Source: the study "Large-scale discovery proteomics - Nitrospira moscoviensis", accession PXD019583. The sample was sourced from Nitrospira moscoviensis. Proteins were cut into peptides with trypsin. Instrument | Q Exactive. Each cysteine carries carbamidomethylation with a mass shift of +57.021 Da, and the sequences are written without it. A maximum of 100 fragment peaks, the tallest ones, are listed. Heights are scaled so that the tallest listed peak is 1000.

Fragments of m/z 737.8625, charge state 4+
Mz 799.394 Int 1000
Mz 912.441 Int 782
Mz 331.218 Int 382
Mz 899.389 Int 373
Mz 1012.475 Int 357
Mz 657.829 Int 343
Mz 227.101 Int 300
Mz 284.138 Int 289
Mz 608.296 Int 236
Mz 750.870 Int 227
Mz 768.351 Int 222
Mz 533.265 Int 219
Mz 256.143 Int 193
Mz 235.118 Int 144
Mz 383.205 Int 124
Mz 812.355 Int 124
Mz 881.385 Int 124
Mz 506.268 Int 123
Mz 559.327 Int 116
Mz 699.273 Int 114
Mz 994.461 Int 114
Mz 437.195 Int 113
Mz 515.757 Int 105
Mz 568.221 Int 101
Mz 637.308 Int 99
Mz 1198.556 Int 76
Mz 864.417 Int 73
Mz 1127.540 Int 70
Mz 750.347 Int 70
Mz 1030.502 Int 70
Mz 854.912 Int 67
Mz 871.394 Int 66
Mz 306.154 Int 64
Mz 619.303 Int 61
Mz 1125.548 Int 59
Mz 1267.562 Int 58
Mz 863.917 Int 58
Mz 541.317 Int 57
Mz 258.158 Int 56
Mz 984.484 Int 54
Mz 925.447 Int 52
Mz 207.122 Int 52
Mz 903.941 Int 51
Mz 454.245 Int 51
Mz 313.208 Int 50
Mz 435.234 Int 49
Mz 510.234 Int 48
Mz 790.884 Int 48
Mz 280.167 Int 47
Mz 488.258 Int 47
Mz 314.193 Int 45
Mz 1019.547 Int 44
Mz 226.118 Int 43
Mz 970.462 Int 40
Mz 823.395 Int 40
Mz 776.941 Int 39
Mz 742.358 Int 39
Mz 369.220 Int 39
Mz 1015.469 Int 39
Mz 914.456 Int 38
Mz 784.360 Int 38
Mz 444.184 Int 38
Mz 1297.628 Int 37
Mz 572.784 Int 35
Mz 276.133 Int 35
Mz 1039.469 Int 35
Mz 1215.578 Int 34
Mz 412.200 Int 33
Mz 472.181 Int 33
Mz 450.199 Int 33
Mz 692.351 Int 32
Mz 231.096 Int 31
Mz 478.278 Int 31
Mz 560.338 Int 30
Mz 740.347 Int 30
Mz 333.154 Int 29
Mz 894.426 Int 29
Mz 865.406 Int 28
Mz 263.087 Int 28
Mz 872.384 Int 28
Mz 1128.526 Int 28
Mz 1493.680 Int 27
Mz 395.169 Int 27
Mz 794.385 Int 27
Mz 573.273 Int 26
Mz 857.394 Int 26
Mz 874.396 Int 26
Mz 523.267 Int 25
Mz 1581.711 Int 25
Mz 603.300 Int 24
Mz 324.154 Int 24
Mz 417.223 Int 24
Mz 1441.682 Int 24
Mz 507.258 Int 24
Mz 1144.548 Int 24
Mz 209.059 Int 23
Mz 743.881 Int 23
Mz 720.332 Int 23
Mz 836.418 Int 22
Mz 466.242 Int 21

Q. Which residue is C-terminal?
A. R (arginine).

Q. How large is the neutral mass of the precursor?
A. With 1.00728 as the proton mass, (m/z − 1.00728) × 4 = 2947.421 Da.

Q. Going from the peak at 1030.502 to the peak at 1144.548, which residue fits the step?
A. Between the peaks lies a gap of 114.046, matching asparagine (N), for which the residue mass is 114.043.

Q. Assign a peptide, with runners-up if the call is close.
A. SLPHAMMMLIPEPWVANPQMDLDRR (prob. 99%)

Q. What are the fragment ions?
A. int PH-CO 207.122, int PQ 226.118, int PE 227.101, int PH 235.118, int PW-CO 256.143, int MM 263.087, y4^2 280.167, int PW 284.138, int PHA 306.154, y2-H2O 313.208, y2-NH3 314.193, int PEP 324.154, y2 331.218, int PWV 383.205, b4-H2O 417.223, b4 435.234, int PHAM 437.195, b8^2 450.199, int PWVA 454.245, int PQMD 472.181, a5 478.278, b5-H2O 488.258, b5 506.268, int PEPW 510.234, y8^2 515.757, y13^3 533.265, y4-H2O 541.317, y4 559.327, y9^2 572.784, y10^2 608.296, b6-H2O 619.303, b6 637.308, y11^2 657.829, int PHAMMM 699.273, y12-NH3^2 742.358, b7-H2O 750.347, y12^2 750.870, b7 768.351, y13-NH3^2 790.884, y13^2 799.394, y14-H2O^2 854.912, y14^2 863.917, y14^2 isotope 864.417, a8 871.394, b8-H2O 881.385, b8 899.389, y15-NH3^2 903.941, y15^2 912.441, b24^3 925.447, a9 984.484, b9-H2O 994.461, b9 1012.475, y8 1030.502, b10 1125.548, y9 1144.548, y10-NH3 1198.556, y10 1215.578, y11-NH3 1297.628

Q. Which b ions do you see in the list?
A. b4, b5, b6, b7, b8, b9, b10 and b24.

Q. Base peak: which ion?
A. The peak at m/z 799.394 is y13^2: the last 13 residues (PWVANPQMDLDRR), charge 2+.